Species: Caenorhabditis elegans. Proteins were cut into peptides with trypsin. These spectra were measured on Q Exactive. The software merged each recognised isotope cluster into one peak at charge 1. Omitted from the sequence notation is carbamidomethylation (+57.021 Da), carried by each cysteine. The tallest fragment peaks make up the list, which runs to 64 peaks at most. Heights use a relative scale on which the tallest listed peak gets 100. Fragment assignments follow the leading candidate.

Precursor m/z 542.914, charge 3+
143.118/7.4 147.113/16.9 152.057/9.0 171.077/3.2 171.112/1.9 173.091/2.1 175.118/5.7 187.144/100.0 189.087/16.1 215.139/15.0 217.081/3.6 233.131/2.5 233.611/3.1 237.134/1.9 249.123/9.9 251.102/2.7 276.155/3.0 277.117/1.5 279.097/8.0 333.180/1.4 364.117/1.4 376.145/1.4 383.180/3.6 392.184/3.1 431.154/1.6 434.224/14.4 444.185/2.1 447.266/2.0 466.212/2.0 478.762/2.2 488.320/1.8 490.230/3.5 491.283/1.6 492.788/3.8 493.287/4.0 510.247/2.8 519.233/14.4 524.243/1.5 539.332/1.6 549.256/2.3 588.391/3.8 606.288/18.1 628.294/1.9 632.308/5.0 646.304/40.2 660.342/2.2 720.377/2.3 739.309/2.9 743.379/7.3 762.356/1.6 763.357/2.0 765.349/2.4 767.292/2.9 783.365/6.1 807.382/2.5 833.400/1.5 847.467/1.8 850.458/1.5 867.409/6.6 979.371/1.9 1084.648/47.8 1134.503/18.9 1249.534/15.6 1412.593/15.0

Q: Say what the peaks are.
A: y1+ +K at 147.113, y2+ +E at 276.155, y3+ +G at 333.180, y4+ +T at 434.224, y5+ +D at 549.256, y6+ +P at 646.304, y7+ +H at 783.365, y7++ at 392.184, y9++ +TY at 524.243, y10+ +S at 1134.503, y11+ +D at 1249.534, y12+ +Y at 1412.593, y13++ +L at 763.357, b2+ +TL at 215.139, y6-H2O+ at 628.294, y7-H2O+ at 765.349, y7-H2O++ at 383.180, a2+ at 187.144, int ST-H2O at 171.077, int ST at 189.087, int DT at 217.081, int YD-CO at 251.102, int YD at 279.097

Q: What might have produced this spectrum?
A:
1) TLYDSTYHPDTGEK - confident

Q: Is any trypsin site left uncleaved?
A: It has none.